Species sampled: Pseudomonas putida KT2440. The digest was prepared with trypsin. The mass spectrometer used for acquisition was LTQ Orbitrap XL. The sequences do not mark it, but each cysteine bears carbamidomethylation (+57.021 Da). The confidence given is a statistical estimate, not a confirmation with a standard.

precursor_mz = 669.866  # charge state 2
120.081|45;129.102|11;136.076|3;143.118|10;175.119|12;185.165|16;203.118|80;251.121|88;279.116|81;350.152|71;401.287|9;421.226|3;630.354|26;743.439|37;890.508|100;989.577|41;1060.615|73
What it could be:
1) FMAVFLNDLLR [0.99]
Modifications: none | Elemental formula: C63H99N15O15S | Theoretical neutral mass: 1337.7166 Da | Intensity explained: 83% | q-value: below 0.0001 | Source protein: GntR family transcriptional regulator (PP_0620, Q88Q75) | Species: Pseudomonas putida | Observed mass: 1337.717 Da
Peaks accounted for:
  120.081 Imm-F
  175.119 y1
  251.121 a2
  279.116 b2
  350.152 b3
  401.287 y3
  630.354 y5
  743.439 y6
  890.508 y7
  989.577 y8
  1060.615 y9